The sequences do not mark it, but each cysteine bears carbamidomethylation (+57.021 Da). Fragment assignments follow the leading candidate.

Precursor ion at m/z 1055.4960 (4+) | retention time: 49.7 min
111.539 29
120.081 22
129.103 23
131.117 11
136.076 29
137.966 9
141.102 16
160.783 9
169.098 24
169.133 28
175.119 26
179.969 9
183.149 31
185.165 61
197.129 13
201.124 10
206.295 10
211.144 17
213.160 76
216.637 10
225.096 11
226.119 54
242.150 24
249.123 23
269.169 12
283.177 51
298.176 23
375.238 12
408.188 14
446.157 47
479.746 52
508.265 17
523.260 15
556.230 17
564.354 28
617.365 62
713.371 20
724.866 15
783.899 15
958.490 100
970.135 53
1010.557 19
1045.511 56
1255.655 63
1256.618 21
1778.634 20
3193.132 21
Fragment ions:
y1 +R: 175.12
y3 +SL: 375.24
y5 +LE: 617.37
y8 +PED: 958.49
y8²⁺: 479.75
y9 +S: 1045.51
y9²⁺: 523.26
y11 +PL: 1255.66
PGK internal: 283.18
PLS internal: 298.18
PGKPAL internal: 564.35
Match: SSPQPPEGLTEMEEEEEEEQDPGKPALPLSPEDLESLR (about even, 60%)
Precursor neutral mass: 4217.955 Da

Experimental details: organism=Homo sapiens. Protease used: trypsin. The data were collected using HCD fragmentation.